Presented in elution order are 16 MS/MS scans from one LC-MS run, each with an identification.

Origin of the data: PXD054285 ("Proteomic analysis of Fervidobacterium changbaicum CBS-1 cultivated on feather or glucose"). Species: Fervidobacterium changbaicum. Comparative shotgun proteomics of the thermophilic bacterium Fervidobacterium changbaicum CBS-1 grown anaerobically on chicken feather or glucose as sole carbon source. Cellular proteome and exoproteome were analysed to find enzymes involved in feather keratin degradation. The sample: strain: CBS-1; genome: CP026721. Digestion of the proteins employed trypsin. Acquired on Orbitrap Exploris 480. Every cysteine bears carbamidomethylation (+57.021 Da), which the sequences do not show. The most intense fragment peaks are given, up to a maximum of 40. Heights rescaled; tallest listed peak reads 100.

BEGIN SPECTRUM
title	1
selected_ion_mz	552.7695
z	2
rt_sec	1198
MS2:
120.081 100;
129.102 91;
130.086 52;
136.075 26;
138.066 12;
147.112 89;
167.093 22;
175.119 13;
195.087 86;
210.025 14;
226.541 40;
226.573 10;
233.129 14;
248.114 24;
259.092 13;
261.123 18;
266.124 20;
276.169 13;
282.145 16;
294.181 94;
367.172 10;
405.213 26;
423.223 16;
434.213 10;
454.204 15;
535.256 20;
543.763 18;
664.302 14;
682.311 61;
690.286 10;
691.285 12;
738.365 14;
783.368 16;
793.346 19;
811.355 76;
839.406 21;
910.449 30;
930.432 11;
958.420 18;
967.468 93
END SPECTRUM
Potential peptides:
  HGATSVEEFK [confident]
PTMs: none; Neutral mass: 1103.524 Da
Fragment ions: 147.112 y1, 294.181 y2, 423.223 y3, 738.365 y6, 839.406 y7, 910.449 y8, 967.468 y9, 195.087 b2, 266.124 b3, 367.172 b4, 454.204 b5, 682.311 b7, 811.355 b8, 958.420 b9, 129.102 y1-H2O, 130.086 y1-NH3, 276.169 y2-H2O, 405.213 y3-H2O, 248.114 b3-H2O, 535.256 b6-H2O, 664.302 b7-H2O, 793.346 b8-H2O, 167.093 a2, 930.432 a9, 543.763 precursor-H2O++, 259.092 int(EE), 120.081 F immonium

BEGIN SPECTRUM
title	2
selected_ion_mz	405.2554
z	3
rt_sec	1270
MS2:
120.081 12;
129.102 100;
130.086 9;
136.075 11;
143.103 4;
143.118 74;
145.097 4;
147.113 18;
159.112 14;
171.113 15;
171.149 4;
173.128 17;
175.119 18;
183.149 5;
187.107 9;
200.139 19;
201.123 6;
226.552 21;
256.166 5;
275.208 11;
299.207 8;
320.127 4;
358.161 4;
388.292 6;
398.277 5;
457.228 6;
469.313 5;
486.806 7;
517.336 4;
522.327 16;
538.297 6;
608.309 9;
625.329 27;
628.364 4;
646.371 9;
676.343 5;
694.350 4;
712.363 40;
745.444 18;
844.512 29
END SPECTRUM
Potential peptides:
  AVAKVVEEIKK [confident]
PTMs: none; Neutral mass: 1212.744 Da
Fragment ions: 147.113 y1, 275.208 y2, 388.292 y3, 517.336 y4, 646.371 y5, 745.444 y6, 844.512 y7, 486.806 y8++, 522.327 y9++, 171.113 b2, 469.313 b5, 129.102 y1-H2O, 130.086 y1-NH3, 628.364 y5-H2O, 143.118 a2, 299.207 int(VAK), 358.161 int(VEE), 398.277 int(VAKV), 457.228 int(VVEE)

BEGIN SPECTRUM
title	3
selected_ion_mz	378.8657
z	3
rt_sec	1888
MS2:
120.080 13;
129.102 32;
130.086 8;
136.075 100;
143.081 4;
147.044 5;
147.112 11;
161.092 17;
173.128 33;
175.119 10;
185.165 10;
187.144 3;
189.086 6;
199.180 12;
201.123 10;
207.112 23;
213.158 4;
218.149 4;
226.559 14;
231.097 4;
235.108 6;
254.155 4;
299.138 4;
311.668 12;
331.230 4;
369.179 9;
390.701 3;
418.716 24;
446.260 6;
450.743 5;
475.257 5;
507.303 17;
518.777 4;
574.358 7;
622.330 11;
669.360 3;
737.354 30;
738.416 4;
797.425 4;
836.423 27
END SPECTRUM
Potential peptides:
  YAYYKDLAK [confident]
PTMs: none; Neutral mass: 1133.575 Da
Fragment ions: 147.112 y1, 218.149 y2, 331.230 y3, 446.260 y4, 574.358 y5, 450.743 y7++, 235.108 b2, 129.102 y1-H2O, 130.086 y1-NH3, 201.123 y2-NH3, 207.112 a2, 136.075 Y immonium

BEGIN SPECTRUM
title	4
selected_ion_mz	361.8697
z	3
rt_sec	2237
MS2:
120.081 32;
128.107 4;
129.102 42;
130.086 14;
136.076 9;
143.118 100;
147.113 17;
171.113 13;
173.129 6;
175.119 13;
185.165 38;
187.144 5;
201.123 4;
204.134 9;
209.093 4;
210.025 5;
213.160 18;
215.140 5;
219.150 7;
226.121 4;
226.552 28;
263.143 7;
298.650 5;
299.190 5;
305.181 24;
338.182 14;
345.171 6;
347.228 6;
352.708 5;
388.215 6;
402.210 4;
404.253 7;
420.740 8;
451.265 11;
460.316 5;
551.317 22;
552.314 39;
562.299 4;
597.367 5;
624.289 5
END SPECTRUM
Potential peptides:
  DKGWHISIK [probable]
PTMs: none; Neutral mass: 1082.587 Da
Fragment ions: 147.113 y1, 347.228 y3, 460.316 y4, 597.367 y5, 299.190 y5++, 420.740 y7++, 624.289 b5, 129.102 y1-H2O, 130.086 y1-NH3, 226.121 b2-H2O

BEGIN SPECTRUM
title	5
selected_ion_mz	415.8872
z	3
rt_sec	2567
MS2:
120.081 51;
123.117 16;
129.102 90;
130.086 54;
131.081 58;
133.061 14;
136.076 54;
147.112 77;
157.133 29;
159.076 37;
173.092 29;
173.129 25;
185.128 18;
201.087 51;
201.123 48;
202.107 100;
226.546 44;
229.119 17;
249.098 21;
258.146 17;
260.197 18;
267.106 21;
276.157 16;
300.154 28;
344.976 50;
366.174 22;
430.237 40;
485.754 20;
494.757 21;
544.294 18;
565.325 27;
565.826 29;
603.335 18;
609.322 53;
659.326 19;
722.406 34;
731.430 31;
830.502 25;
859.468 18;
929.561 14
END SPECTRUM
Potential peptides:
  GTVEHIGEYLK [confident]
PTMs: none; Neutral mass: 1244.640 Da
Fragment ions: 147.112 y1, 260.197 y2, 609.322 y5, 722.406 y6, 859.468 y7, 430.237 y7++, 494.757 y8++, 544.294 y9++, 159.076 b2, 258.146 b3, 129.102 y1-H2O, 130.086 y1-NH3, 485.754 y8-H2O++, 131.081 a2, 300.154 int(IGE), 136.076 Y immonium

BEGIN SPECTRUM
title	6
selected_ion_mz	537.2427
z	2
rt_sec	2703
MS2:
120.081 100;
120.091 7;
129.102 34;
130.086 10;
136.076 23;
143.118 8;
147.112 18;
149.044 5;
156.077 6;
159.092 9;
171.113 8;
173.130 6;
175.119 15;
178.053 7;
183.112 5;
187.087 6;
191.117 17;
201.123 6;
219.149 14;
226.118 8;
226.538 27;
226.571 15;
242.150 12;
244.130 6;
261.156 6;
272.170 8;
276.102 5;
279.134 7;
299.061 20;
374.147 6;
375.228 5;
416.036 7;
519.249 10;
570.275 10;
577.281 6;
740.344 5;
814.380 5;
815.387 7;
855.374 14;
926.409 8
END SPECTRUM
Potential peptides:
  FADYSDLDK [confident]
PTMs: none; Neutral mass: 1072.471 Da
Fragment ions: 147.112 y1, 375.228 y3, 577.281 y5, 740.344 y6, 855.374 y7, 926.409 y8, 129.102 y1-H2O, 130.086 y1-NH3, 244.130 y2-H2O, 191.117 a2, 120.081 F immonium, 136.076 Y immonium

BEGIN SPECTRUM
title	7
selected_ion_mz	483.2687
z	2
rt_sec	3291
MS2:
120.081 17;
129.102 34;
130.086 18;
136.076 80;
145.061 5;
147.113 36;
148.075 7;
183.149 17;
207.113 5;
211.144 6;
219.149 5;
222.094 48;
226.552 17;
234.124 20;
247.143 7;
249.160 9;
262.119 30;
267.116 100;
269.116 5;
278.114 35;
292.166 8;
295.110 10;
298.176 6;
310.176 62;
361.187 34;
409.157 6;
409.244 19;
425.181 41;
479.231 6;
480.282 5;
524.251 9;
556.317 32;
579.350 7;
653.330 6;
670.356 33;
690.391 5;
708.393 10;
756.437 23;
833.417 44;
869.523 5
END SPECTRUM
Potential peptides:
  SGLEVYGIK [confident]
PTMs: none; Neutral mass: 964.523 Da
Fragment ions: 147.113 y1, 480.282 y4, 579.350 y5, 708.393 y6, 145.061 b2, 129.102 y1-H2O, 130.086 y1-NH3, 136.076 Y immonium
Probably co-isolated: MYNFVYK (2+, m/z 482.73): 295.110 b2, 310.176 y2, 409.157 b3, 409.244 y3, 556.317 y4, 670.356 y5, 833.417 y6

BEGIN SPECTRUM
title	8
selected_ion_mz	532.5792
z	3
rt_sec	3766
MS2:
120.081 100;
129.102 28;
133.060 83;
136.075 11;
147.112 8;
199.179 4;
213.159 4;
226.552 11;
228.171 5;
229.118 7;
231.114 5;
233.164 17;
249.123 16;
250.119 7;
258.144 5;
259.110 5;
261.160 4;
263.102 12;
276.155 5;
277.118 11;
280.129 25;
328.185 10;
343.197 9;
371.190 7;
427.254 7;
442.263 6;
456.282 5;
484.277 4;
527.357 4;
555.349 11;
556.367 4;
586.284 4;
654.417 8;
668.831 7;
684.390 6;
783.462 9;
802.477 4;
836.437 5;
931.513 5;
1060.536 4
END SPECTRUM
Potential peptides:
  NYFMKVQDYMEK [probable]
PTMs: none; Neutral mass: 1594.716 Da
Fragment ions: 147.112 y1, 276.155 y2, 586.284 y9++, 129.102 y1-H2O, 258.144 y2-H2O, 277.118 y4-NH3++, 250.119 a2, 120.081 F immonium, 136.075 Y immonium

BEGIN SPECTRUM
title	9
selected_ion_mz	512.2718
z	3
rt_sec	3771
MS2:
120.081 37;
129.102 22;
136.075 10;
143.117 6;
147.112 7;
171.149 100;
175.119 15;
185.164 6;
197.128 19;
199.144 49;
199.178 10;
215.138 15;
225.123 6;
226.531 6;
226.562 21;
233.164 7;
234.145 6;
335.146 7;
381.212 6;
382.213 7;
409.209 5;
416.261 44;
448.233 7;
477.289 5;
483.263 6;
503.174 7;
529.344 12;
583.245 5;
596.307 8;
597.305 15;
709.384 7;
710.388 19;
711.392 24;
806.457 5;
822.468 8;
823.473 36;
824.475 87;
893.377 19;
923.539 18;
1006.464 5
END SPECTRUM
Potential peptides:
  FYSHSGVDLIGIAR [probable]
PTMs: none; Neutral mass: 1533.794 Da
Fragment ions: 175.119 y1, 416.261 y4, 529.344 y5, 893.377 b8, 1006.464 b9, 120.081 F immonium, 136.075 Y immonium
Probably co-isolated: VVLLNTFSK (2+, m/z 510.81): 147.112 y1, 199.144 b2, 234.145 y2, 381.212 y3, 596.307 y5, 709.384 y6, 822.468 y7

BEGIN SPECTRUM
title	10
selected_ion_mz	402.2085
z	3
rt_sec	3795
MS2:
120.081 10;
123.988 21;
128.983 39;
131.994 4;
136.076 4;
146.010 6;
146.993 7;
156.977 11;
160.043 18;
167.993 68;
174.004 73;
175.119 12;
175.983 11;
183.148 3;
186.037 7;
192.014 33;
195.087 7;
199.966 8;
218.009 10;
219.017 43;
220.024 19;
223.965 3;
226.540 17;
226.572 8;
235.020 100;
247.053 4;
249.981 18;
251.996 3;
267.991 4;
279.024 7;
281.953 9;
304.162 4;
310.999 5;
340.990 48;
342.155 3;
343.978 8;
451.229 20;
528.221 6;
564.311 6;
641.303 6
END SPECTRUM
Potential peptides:
  GHFGELLFER [probable]
PTMs: none; Neutral mass: 1203.604 Da
Fragment ions: 175.119 y1, 304.162 y2, 451.229 y3, 564.311 y4, 195.087 b2, 342.155 b3, 528.221 b5, 641.303 b6, 120.081 F immonium

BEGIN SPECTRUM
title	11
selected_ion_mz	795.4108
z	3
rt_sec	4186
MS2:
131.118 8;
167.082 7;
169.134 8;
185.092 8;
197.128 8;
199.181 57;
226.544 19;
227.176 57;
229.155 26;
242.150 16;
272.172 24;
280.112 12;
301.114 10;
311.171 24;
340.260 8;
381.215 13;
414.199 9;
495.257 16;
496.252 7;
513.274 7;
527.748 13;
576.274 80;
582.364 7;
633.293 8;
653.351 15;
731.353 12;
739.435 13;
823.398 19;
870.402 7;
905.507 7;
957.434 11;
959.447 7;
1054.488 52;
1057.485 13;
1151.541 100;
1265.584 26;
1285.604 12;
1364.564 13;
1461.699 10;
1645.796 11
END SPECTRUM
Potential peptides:
  IILQGDVPSPVNPPSGCPFHPR [confident]
PTMs: only the fixed ones; Neutral mass: 2383.211 Da
Fragment ions: 272.172 y2, 653.351 y5, 870.402 y7, 957.434 y8, 1054.488 y9, 527.748 y9++, 1151.541 y10, 576.274 y10++, 1265.584 y11, 633.293 y11++, 1461.699 y13, 731.353 y13++, 1645.796 y15, 823.398 y15++, 227.176 b2, 340.260 b3, 739.435 b7, 905.507 b9-H2O, 199.181 a2, 167.082 int(PS-H2O), 169.134 int(VP-CO), 185.092 int(PS), 197.128 int(VP), 242.150 int(LQ), 301.114 int(QGD), 311.171 int(PVN), 381.215 int(VPSP), 414.199 int(LQGD), 495.257 int(PSPVN)

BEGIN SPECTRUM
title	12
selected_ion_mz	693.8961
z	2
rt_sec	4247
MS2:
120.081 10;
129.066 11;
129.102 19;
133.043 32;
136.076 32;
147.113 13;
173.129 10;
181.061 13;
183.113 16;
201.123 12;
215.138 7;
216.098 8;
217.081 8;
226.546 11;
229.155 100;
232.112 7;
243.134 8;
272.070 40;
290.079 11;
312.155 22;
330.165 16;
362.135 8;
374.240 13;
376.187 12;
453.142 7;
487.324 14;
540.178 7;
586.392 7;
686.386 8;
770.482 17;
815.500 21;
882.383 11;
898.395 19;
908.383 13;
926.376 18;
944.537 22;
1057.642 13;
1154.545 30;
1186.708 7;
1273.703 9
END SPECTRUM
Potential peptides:
  ISELETQVLNIK [confident]
PTMs: none; Neutral mass: 1385.778 Da
Fragment ions: 147.113 y1, 374.240 y3, 487.324 y4, 586.392 y5, 815.500 y7, 944.537 y8, 1273.703 y11, 201.123 b2, 330.165 b3, 129.102 y1-H2O, 183.113 b2-H2O, 312.155 b3-H2O, 173.129 a2

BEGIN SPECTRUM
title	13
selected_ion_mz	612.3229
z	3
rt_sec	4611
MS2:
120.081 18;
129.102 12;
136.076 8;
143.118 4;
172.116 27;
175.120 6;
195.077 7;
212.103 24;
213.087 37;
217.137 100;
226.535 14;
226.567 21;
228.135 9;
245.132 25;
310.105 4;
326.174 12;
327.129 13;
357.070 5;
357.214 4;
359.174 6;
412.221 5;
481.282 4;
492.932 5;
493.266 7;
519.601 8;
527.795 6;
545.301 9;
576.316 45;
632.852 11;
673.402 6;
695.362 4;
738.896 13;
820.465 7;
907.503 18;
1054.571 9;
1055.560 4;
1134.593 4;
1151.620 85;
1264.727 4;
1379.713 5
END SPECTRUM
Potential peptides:
  MINPDIPFSFKEQIR [confident]
PTMs: none; Neutral mass: 1833.947 Da
Fragment ions: 175.120 y1, 545.301 y4, 673.402 y5, 820.465 y6, 907.503 y7, 1054.571 y8, 527.795 y8++, 1151.620 y9, 576.316 y9++, 632.852 y10++, 738.896 y12++, 492.932 y12+++, 245.132 b2, 359.174 b3, 1134.593 y9-NH3, 217.137 a2, 212.103 int(NP), 213.087 int(PD), 228.135 int(IN), 326.174 int(PDI), 327.129 int(NPD), 120.081 F immonium, 493.266 y12+++ isotope

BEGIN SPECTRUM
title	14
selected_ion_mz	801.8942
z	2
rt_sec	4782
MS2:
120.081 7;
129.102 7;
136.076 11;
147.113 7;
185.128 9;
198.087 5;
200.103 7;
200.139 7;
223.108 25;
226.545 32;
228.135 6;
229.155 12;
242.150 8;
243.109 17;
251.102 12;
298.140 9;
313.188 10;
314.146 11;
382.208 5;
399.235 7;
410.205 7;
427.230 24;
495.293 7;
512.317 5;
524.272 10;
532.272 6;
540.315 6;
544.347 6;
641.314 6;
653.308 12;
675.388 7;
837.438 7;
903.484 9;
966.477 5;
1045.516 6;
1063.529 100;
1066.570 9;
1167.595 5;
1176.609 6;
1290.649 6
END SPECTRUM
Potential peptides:
  SYANTYEVMLNAVK [confident]
PTMs: none; Neutral mass: 1601.774 Da
Fragment ions: 147.113 y1, 544.347 y5, 675.388 y6, 903.484 y8, 1066.570 y9, 1167.595 y10, 251.102 b2, 129.102 y1-H2O, 229.155 y2-NH3, 223.108 a2, 136.076 Y immonium
Probably co-isolated: IAQNIPEAIETFEK (2+, m/z 801.92): 185.128 b2, 313.188 b3, 427.230 b4, 524.272 y4, 540.315 b5, 837.438 y7, 966.477 y8, 1063.529 y9, 1176.609 y10, 1290.649 y11

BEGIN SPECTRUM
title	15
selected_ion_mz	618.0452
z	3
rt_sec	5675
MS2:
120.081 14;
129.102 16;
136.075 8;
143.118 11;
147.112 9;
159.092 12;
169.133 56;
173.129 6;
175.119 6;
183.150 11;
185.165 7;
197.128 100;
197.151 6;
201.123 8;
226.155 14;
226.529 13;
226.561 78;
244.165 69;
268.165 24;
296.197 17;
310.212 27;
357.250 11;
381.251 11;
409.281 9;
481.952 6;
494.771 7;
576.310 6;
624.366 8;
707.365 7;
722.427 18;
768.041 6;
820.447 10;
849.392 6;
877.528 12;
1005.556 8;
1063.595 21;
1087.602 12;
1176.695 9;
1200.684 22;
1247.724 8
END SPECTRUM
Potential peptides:
  VPVLPVAIWGNHLVIPK [confident]
PTMs: none; Neutral mass: 1851.114 Da
Fragment ions: 147.112 y1, 244.165 y2, 357.250 y3, 877.528 y8, 1063.595 y9, 1176.695 y10, 1247.724 y11, 624.366 y11++, 722.427 y13++, 197.128 b2, 296.197 b3, 409.281 b4, 129.102 y1-H2O, 226.155 y2-H2O, 169.133 a2, 268.165 int(PVA), 310.212 int(PVL), 381.251 int(LPVA), 159.092 W immonium

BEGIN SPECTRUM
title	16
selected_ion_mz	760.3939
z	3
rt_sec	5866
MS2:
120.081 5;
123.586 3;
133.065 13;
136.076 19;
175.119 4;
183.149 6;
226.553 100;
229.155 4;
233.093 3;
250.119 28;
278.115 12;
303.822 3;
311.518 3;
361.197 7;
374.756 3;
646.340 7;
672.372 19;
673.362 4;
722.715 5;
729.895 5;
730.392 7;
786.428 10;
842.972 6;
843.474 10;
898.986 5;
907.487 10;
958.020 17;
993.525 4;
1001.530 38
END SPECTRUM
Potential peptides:
  NYSTEILDKIVELDREWR [confident]
PTMs: none; Neutral mass: 2278.160 Da
Fragment ions: 175.119 y1, 361.197 y2, 646.340 y4, 672.372 y10++, 729.895 y11++, 786.428 y12++, 842.972 y13++, 907.487 y14++, 958.020 y15++, 1001.530 y16++, 278.115 b2, 898.986 y14-NH3++, 250.119 a2, 136.076 Y immonium, 730.392 y11++ isotope, 843.474 y13++ isotope